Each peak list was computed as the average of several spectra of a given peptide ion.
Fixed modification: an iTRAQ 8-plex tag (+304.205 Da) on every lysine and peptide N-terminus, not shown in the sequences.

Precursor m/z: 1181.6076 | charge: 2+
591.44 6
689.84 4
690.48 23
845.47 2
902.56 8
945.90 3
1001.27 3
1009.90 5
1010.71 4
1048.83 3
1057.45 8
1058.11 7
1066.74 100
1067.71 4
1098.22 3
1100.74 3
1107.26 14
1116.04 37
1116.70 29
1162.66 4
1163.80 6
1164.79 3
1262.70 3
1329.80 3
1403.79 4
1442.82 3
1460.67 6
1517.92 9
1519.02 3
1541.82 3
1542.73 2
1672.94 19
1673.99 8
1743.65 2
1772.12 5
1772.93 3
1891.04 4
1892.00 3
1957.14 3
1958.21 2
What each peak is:
845.47,y7
1262.70,y11
1672.94,y15
1772.12,y16
1957.14,y18
591.44,b3
690.48,b4
902.56,b6
1100.74,b8
1403.79,b11
1517.92,b12
1891.04,b15
1442.82,y13-18
1519.02,b12 isotope
1673.99,y15 isotope
1772.93,y16 isotope
1892.00,b15 isotope
1958.21,y18 isotope
Putative peptide: TGQVPDPTSTDNPEFQIVL (confident)
Modifications: only the fixed ones | Molecular formula: C97[13C]7H164N25[15N]O36 | Intensity explained: 31% | Backbone bonds with an ion: 8 of 18 | Taxon: Arabidopsis thaliana | Stretches of unproven order: G2-Q3, P5-D6, P7-T8, S9-D11, P13-F15, Q16-L19

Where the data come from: Taxon: Arabidopsis thaliana. Fragmentation technique: CID. Fragment m/z values are accurate only to about 0.5.